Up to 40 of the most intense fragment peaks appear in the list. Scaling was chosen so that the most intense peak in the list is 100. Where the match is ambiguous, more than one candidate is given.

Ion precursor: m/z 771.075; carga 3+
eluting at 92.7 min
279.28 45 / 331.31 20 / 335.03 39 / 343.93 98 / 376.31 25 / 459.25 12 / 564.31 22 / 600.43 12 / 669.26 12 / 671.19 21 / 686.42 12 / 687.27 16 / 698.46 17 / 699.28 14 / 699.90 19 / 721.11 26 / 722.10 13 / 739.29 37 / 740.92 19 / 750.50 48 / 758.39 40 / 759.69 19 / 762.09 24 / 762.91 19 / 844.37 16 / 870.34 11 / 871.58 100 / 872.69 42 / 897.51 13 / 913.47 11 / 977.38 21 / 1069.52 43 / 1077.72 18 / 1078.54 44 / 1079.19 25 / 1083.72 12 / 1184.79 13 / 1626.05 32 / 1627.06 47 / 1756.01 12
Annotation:
331.31	y2 +RR
279.28	y4(2+) +PE
686.42	y5 +E
343.93	y5(2+)
564.31	y9(2+)
721.11	y12(2+) +PSE
913.47	y16(2+)
977.38	y17(2+) +Q
600.43	b3 +[TMT6plex]-EQL
687.27	b4 +S
758.39	b5 +A
871.58	b6 +L
1184.79	b9 +PSE
1626.05	b13
1069.52	b17(2+)
897.51	y7-NH3
459.25	a2
669.26	y5-NH3 or b4-H2O
872.69	b6 13C
Peptide: [TMT6plex]-EQLSALPSENVLDEPERR
How sure: almost certain
Modifications: a TMT 6/10/11-plex tag on the N-terminus | Monoisotopic mass: 2310.2018 Da | Matched intensity: 54% | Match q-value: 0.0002

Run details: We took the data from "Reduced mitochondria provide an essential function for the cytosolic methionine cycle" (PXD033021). The material is from Paratrimastix pyriformis. Recorded for this sample: material: cells; tmt channels: differential centrifugation subcellular fractions (LOPIT). Digestion protease: trypsin. Instrument: Orbitrap Fusion, CID. Fragment masses are of low resolution, good to about 0.5 m/z.